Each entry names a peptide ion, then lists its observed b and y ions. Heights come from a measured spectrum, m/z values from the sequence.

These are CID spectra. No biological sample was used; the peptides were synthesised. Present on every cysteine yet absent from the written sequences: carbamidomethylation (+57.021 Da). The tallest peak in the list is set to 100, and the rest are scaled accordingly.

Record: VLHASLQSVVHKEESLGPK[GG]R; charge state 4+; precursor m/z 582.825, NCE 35
175.119[2%] (y1) / 209.132[2%] (y2(2+)) /
213.160[3%] (b2) / 228.810[4%] (y5(3+)) /
257.658[14%] (y3(2+)) / 286.169[14%] (y4(2+)) /
342.711[3%] (y5(2+)) / 343.849[2%] (y8(3+)) /
350.219[11%] (b3) / 375.219[5%] (b7(2+)) /
386.227[4%] (y6(2+)) / 391.224[2%] (b11(3+)) /
417.257[2%] (y2) / 418.735[5%] (b8(2+)) /
421.256[7%] (b4) / 432.234[3%] (y10(3+)) /
433.923[2%] (b12(3+)) / 450.749[3%] (y7(2+)) /
465.256[12%] (y11(3+)) / 468.269[4%] (b9(2+)) /
476.937[3%] (b13(3+)) / 498.279[8%] (y12(3+)) /
508.288[7%] (b5) / 514.310[45%] (y3) /
515.270[28%] (y8(2+)) / 517.803[9%] (b10(2+)) /
519.951[9%] (b14(3+)) / 527.290[7%] (y13(3+)) /
569.976[12%] (y14(3+)) / 571.331[97%] (y4) /
586.333[1%] (b11(2+)) / 605.664[9%] (b17(3+)) /
607.671[9%] (y15(3+)) / 621.372[8%] (b6) /
636.681[14%] (y16(3+)) / 638.014[8%] (b18(3+)) /
647.847[21%] (y10(2+)) / 650.380[6%] (b12(2+)) /
660.360[58%] (y17(3+)) / 684.415[10%] (y5) /
697.381[32%] (y11(2+)) / 706.047[100%] (y18(3+)) /
714.902[5%] (b13(2+)) / 718.727[4%] (b19(3+)) /
743.741[13%] (y19(3+)) / 746.915[14%] (y12(2+)) /
749.430[6%] (b7) / 771.447[7%] (y6) /
779.423[12%] (b14(2+)) / 790.431[34%] (y13(2+)) /
822.939[15%] (b15(2+)) / 836.462[6%] (b8) /
854.460[2%] (y14(2+)) / 879.481[9%] (b16(2+)) /
900.490[3%] (y7) / 907.992[4%] (b17(2+)) /
935.531[3%] (b9) / 954.518[2%] (y16(2+)) /
956.518[2%] (b18(2+)) / 1029.532[2%] (y8) /
1034.599[2%] (b10)

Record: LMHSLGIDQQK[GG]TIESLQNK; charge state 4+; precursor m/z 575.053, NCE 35
235.115[2%] (b4(2+)) / 245.132[3%] (b2) /
251.653[2%] (y4(2+)) / 261.156[11%] (y2) /
295.169[7%] (y5(2+)) / 320.168[1%] (b6(2+)) /
359.690[4%] (y6(2+)) / 376.710[9%] (b7(2+)) /
382.191[4%] (b3) / 389.214[23%] (y3) /
392.219[3%] (y9(3+)) / 416.232[10%] (y7(2+)) /
434.905[34%] (y10(3+)) / 455.903[12%] (b11(3+)) /
466.756[9%] (y8(2+)) / 469.223[5%] (b4) /
477.591[17%] (y11(3+)) / 489.586[39%] (b12(3+)) /
498.253[18%] (b9(2+)) / 502.298[26%] (y4) /
515.934[12%] (y12(3+)) / 553.628[18%] (y13(3+)) /
562.282[18%] (b10(2+)) / 582.307[6%] (b5) /
587.825[39%] (y9(2+)) / 589.330[87%] (y5) /
610.330[4%] (y15(3+)) / 637.000[5%] (b16(3+)) /
639.328[22%] (b6) / 651.854[26%] (y10(2+)) /
679.686[27%] (b17(3+)) / 683.351[27%] (b11(2+)) /
685.027[18%] (y17(3+)) / 715.884[18%] (y11(2+)) /
717.700[6%] (b18(3+)) / 718.373[100%] (y6) /
728.707[6%] (y18(3+)) / 733.875[98%] (b12(2+)) /
752.412[30%] (b7) / 773.397[31%] (y12(2+)) /
790.417[38%] (b13(2+)) / 829.939[2%] (y13(2+)) /
831.457[13%] (y7) / 854.938[11%] (b14(2+)) /
858.450[7%] (y14(2+)) / 867.439[9%] (b8) /
898.454[13%] (b15(2+)) / 914.992[3%] (y15(2+)) /
932.505[5%] (y8) / 954.996[1%] (b16(2+)) /
995.498[3%] (b9) / 1019.025[1%] (b17(2+)) /
1123.556[2%] (b10)

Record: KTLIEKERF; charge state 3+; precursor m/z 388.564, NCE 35
166.086[3%] (y1) / 322.187[10%] (y2) /
343.234[3%] (b3) / 354.687[3%] (y5(2+)) /
411.229[49%] (y6(2+)) / 451.230[50%] (y3) /
456.318[4%] (b4) / 467.771[64%] (y7(2+)) /
518.295[100%] (y8(2+)) / 579.325[28%] (y4) /
585.361[4%] (b5) / 708.367[19%] (y5) /
821.452[12%] (y6)

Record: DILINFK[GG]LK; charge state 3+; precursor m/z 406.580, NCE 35
229.118[19%] (b2) / 260.197[3%] (y2) /
342.202[4%] (b3) / 382.227[4%] (y5(2+)) /
438.769[17%] (y6(2+)) / 479.771[1%] (b7(2+)) /
495.311[100%] (y7(2+)) / 502.335[2%] (y3) /
551.853[4%] (y8(2+)) / 649.403[2%] (y4) /
763.446[5%] (y5)

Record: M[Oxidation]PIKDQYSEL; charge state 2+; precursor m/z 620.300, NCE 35
245.095[6%] (b2) / 261.145[5%] (y2) /
348.177[6%] (y3) / 358.180[11%] (b3) /
446.715[4%] (b7(2+)) / 486.274[3%] (b4) /
490.231[6%] (b8(2+)) / 498.256[2%] (y8(2+)) /
511.240[6%] (y4) / 546.782[25%] (y9(2+)) /
554.753[100%] (b9(2+)) / 601.301[5%] (b5) /
639.298[1%] (y5) / 729.360[7%] (b6) /
754.325[3%] (y6) / 882.420[14%] (y7) /
892.423[24%] (b7) / 979.455[20%] (b8) /
995.504[10%] (y8) / 1092.557[5%] (y9) /
1108.498[6%] (b9)

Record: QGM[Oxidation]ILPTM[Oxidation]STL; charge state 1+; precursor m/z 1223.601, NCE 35
467.217[1%] (y4) / 559.291[3%] (b5) /
665.317[100%] (y6) / 757.391[2%] (b7) /
778.401[16%] (y7) / 891.486[3%] (y8) /
904.427[5%] (b8) / 991.459[3%] (b9) /
1038.521[3%] (y9) / 1092.506[4%] (b10) /
1095.542[2%] (y10)

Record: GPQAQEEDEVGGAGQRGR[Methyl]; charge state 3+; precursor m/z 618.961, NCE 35
246.156[1%] (y2) / 283.140[2%] (b3) /
354.177[6%] (b4) / 386.712[8%] (y8(2+)) /
436.246[7%] (y9(2+)) / 482.236[8%] (b5) /
500.768[17%] (y10(2+)) / 558.281[11%] (y11(2+)) /
611.278[3%] (b6) / 622.803[2%] (y12(2+)) /
687.324[59%] (y13(2+)) / 751.353[48%] (y14(2+)) /
786.872[100%] (y15(2+)) / 833.874[1%] (b17(2+)) /
850.901[28%] (y16(2+)) / 855.348[3%] (b8) /
984.391[1%] (b9)

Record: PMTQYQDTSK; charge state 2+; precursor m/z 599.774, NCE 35
229.101[17%] (b2) / 234.145[4%] (y2) /
330.148[9%] (b3) / 335.193[15%] (y3) /
371.174[2%] (y6(2+)) / 450.219[14%] (y4) /
458.207[5%] (b4) / 485.727[5%] (y8(2+)) /
551.248[13%] (y9(2+)) / 578.278[30%] (y5) /
621.270[11%] (b5) / 741.341[29%] (y6) /
749.329[6%] (b6) / 864.356[20%] (b7) /
869.400[23%] (y7) / 965.403[5%] (b8) /
970.448[100%] (y8) / 1052.435[33%] (b9) /
1101.488[15%] (y9)

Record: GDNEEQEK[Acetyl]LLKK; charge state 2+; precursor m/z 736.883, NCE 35
275.208[15%] (y2) / 287.099[2%] (b3) /
388.292[14%] (y3) / 416.141[8%] (b4) /
464.795[3%] (y7(2+)) / 486.699[2%] (b8(2+)) /
501.376[24%] (y4) / 529.316[10%] (y8(2+)) /
543.241[5%] (b9(2+)) / 545.184[7%] (b5) /
593.838[10%] (y9(2+)) / 599.783[7%] (b10(2+)) /
650.859[100%] (y10(2+)) / 663.830[8%] (b11(2+)) /
671.481[32%] (y5) / 673.242[22%] (b6) /
800.524[24%] (y6) / 802.285[9%] (b7) /
928.583[37%] (y7) / 972.391[20%] (b8) /
1057.625[32%] (y8) / 1085.475[16%] (b9) /
1186.668[7%] (y9) / 1198.559[26%] (b10) /
1300.711[1%] (y10) / 1326.654[8%] (b11)

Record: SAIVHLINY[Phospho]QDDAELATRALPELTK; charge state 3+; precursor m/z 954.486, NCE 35
350.716[2%] (y6(2+)) / 361.245[13%] (y3) /
367.732[2%] (b7(2+)) / 371.229[4%] (b4) /
424.753[2%] (b8(2+)) / 464.285[4%] (y8(2+)) /
490.287[9%] (y4) / 508.288[35%] (b5) /
514.809[5%] (y9(2+)) / 550.327[7%] (y10(2+)) /
587.340[84%] (y5) / 606.869[18%] (y11(2+)) /
610.297[4%] (b10(2+)) / 621.372[60%] (b6) /
667.811[5%] (b11(2+)) / 671.390[9%] (y12(2+)) /
700.424[15%] (y6) / 706.909[38%] (y13(2+)) /
725.324[7%] (b12(2+)) / 734.456[36%] (b7) /
760.843[4%] (b13(2+)) / 764.422[35%] (y14(2+)) /
771.461[13%] (y7) / 821.936[15%] (y15(2+)) /
825.364[27%] (b14(2+)) / 848.499[13%] (b8) /
881.906[9%] (b15(2+)) / 885.965[22%] (y16(2+)) /
917.425[11%] (b16(2+)) / 927.562[22%] (y8) /
967.948[5%] (b17(2+)) / 1007.480[22%] (y17(2+)) /
1028.610[11%] (y9) / 1045.999[9%] (b18(2+)) /
1064.502[42%] (y18(2+)) / 1081.518[35%] (b19(2+)) /
1091.529[13%] (b9) / 1099.647[15%] (y10) /
1121.044[73%] (y19(2+)) / 1138.060[67%] (b20(2+)) /
1177.586[100%] (y20(2+)) / 1186.586[4%] (b21(2+)) /
1212.731[11%] (y11) / 1219.587[9%] (b10) /
1246.115[60%] (y21(2+)) / 1251.107[20%] (b22(2+)) /
1295.649[16%] (y22(2+)) / 1307.649[27%] (b23(2+)) /
1334.614[16%] (b11) / 1341.774[4%] (y12) /
1358.173[9%] (b24(2+)) / 1387.710[4%] (y24(2+)) /
1412.811[11%] (y13) / 1449.641[16%] (b12) /
1520.678[4%] (b13) / 1527.838[5%] (y14) /
1649.721[11%] (b14) / 1762.805[5%] (b15)

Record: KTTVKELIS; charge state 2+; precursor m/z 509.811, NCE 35
219.134[2%] (y2) / 230.150[2%] (b2) /
400.747[5%] (b7(2+)) / 430.266[10%] (b4) /
457.289[100%] (b8(2+)) / 558.361[5%] (b5) /
589.356[3%] (y5) / 687.404[3%] (b6) /
688.424[3%] (y6) / 789.472[9%] (y7) /
800.488[7%] (b7) / 890.519[17%] (y8) /
913.572[3%] (b8)

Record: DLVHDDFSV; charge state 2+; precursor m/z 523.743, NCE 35
205.118[34%] (y2) / 229.118[6%] (b2) /
328.187[4%] (b3) / 352.187[6%] (y3) /
409.688[2%] (y7(2+)) / 421.688[4%] (b7(2+)) /
465.246[100%] (b4) / 467.214[6%] (y4) /
695.299[11%] (b6) / 719.299[6%] (y6) /
818.368[13%] (y7) / 842.368[81%] (b7) /
929.400[100%] (b8)

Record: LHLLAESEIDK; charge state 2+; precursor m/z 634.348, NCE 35
251.150[51%] (b2) / 262.140[3%] (y2) /
364.234[43%] (b3) / 375.224[3%] (y3) /
477.318[13%] (b4) / 503.782[2%] (b9(2+)) /
504.266[1%] (y4) / 548.355[13%] (b5) /
577.806[24%] (y10(2+)) / 591.298[10%] (y5) /
677.398[9%] (b6) / 720.341[14%] (y6) /
764.430[2%] (b7) / 791.378[40%] (y7) /
893.473[3%] (b8) / 904.462[57%] (y8) /
1006.557[5%] (b9) / 1017.546[100%] (y9) /
1121.584[6%] (b10)

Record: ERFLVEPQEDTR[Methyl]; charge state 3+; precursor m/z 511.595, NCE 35
290.182[6%] (y2) / 323.190[3%] (b5(2+)) /
331.659[1%] (y5(2+)) / 380.185[100%] (y6(2+)) /
387.711[11%] (b6(2+)) / 405.209[4%] (y3) /
436.237[6%] (b7(2+)) / 444.707[8%] (y7(2+)) /
494.241[2%] (y8(2+)) / 500.267[10%] (b8(2+)) /
534.252[8%] (y4) / 546.303[2%] (b4) /
564.788[4%] (b9(2+)) / 622.301[2%] (b10(2+)) /
645.372[10%] (b5) / 662.310[2%] (y5) /
759.363[14%] (y6) / 774.414[38%] (b6) /
888.406[2%] (y7)